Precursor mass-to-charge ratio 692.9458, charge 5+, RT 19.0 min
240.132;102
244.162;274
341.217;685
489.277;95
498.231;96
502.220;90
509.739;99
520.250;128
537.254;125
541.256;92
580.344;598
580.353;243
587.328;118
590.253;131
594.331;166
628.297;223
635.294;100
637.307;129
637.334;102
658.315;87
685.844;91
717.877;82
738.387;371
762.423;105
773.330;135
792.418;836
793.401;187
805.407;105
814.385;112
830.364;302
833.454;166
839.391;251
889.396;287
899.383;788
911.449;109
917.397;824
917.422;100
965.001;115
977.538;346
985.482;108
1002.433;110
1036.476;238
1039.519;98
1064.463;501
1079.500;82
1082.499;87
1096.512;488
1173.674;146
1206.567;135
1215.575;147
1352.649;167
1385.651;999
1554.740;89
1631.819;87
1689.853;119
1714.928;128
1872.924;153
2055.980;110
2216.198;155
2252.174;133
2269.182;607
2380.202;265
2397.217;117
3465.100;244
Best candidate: GSIDREDGSFQGPTGNQHIYQPVGKPDPAAPPK
Assignment confidence: fairly confident, 90%
Other contenders: -
Modifications: none
Formula: C151H230N44O50
Monoisotopic mass: 3459.6807 Da
Precursor mass error: +3.4 ppm
Intensity explained: 51%
Backbone bonds with an ion: 13 of 32
Protein's organism: Mus musculus
Assigned peaks: 240.132: b3-H2O, 244.162: y2, 341.217: y3, 489.277: y10++, 498.231: int(PTGNQ), 580.344: y6, 587.328: y12++, 658.315: b6, 773.330: b7, 792.418: y8, 830.364: b8, 889.396: a9, 899.383: b9-H2O, 917.397: b9, 977.538: y10, 1064.463: b10, 1173.674: y12, 1714.928: y16, 2252.174: y22-NH3, 2269.182: y22, 2380.202: y23-NH3, 2397.217: y23

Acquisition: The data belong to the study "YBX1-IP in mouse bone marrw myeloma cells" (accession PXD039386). In terms of species, the sample is from Mus musculus. Sample details: material: bone marrow myeloma cells; treatment: immunoprecipitation with anti-YBX1 antibody; extract: YBX1 immunoprecipitate, in-gel trypsin digest. The enzyme used for digestion was trypsin. Peptides were fragmented with CID and the spectra were recorded on Q Exactive HF.